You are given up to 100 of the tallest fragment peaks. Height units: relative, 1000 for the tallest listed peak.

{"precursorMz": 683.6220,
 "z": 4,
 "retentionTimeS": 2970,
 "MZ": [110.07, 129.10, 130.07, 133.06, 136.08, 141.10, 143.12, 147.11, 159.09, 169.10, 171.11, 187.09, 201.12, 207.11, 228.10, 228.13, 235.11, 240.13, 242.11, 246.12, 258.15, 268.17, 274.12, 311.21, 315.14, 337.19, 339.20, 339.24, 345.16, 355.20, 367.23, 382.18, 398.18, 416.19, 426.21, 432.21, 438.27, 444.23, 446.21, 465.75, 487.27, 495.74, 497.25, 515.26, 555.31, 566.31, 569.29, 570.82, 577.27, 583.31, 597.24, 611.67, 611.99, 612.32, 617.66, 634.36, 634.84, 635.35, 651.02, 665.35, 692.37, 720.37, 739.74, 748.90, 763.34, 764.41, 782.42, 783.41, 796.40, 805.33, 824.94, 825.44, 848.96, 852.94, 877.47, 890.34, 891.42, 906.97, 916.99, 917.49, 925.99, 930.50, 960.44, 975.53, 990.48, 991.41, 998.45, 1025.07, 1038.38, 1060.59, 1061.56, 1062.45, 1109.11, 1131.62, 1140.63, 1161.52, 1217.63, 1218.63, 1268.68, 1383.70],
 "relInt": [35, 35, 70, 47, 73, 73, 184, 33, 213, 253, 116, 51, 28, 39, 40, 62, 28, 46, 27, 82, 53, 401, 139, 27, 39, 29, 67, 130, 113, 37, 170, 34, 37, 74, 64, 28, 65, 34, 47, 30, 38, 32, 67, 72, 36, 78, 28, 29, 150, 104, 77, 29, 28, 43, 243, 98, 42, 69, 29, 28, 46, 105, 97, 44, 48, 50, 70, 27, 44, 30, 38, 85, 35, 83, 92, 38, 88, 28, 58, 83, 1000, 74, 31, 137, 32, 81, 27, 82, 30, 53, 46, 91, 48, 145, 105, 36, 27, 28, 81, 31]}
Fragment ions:
y1	147.11
y5	634.36
y10	1131.62
y10 2+	566.31
y11	1268.68
y11 2+	634.84
y12	1383.70
y13 2+	748.90
y15 2+	848.96
y16 2+	877.47
y17 2+	925.99
y17 3+	617.66
y18 2+	975.53
y19 2+	1025.07
y20 2+	1060.59
y21 2+	1109.11
y21 3+	739.74
b2	171.11
b3	258.15
b4	444.23
b5	515.26
b6	612.32
b8	782.42
y1-H2O	129.10
y8-NH3	930.50
y8-NH3 2+	465.75
y17-H2O 2+	916.99
y17-NH3 2+	917.49
b3-H2O	240.13
b4-H2O	426.21
b5-H2O	497.25
b8-H2O	764.41
a2	143.12
internal-AP-CO	141.10
internal-AP	169.10
internal-SL	201.12
internal-PGS	242.11
internal-SW-CO	246.12
internal-PAV	268.17
internal-SW	274.12
internal-APAV	339.20
internal-SWA	345.16
internal-PAVV	367.23
internal-PGSLID	583.31
immonium H	110.07
immonium Y	136.08
immonium W	159.09
Interpretation: AVSWAPAVVPGSLIDHPSGQKPNYIK
Match confidence: very strong, 99%
Mods: none | Chemical formula: C126H195N33O35 | Precursor error: +3.5 ppm | Protein: Protein SEC13 homolog (SEC13, P55735) | Protein positions: 155-180 | Taxon: Homo sapiens | Order not shown by the fragments: A1-V2, S12-L13, P17-K21, P22-I25

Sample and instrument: Origin (species): Homo sapiens. These are HCD spectra.